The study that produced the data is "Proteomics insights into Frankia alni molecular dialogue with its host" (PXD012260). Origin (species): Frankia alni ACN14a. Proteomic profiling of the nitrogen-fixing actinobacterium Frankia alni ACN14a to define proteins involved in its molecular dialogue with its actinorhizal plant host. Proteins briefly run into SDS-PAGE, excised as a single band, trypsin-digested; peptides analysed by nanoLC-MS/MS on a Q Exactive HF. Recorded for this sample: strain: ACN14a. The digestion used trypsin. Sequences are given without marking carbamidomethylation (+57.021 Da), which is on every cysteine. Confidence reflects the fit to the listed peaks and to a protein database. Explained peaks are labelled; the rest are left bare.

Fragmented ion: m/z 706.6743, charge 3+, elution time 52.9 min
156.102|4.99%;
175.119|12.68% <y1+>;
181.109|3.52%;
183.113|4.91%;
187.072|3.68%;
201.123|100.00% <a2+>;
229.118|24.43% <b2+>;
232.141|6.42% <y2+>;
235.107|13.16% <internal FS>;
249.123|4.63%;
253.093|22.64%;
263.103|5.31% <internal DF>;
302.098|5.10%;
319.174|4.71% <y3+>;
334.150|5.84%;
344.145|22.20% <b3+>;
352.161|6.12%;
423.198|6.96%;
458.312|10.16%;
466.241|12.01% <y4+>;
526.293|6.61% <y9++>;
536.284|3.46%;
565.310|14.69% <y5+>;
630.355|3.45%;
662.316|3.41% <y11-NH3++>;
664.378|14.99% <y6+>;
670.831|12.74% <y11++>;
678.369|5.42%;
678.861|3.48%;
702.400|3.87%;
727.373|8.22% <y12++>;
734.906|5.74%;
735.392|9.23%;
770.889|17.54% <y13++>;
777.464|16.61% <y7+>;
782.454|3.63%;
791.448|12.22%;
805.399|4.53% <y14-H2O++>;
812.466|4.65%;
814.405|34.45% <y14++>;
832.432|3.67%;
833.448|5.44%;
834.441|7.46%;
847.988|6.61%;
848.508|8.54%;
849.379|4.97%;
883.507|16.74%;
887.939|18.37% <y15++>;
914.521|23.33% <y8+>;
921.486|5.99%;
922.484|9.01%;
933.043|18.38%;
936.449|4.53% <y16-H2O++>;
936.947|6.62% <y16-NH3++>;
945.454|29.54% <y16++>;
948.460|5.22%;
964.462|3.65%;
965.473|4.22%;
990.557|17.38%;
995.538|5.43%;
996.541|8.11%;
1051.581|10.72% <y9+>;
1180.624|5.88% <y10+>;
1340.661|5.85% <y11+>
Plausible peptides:
1. DIDFSSLCEHHLVVFSGR, high
Modifications: only the fixed ones
Molecular formula: C93H140N26O29S
Monoisotopic mass: 2117.0000 Da
Precursor error: +0.5 ppm
Source protein: GTP cyclohydrolase 1 (folE2, Q0RBH4)
Residues: 63-80
Organism: Frankia alni
Measured neutral mass: 2117.001 Da
Order taken from the database: D1-I2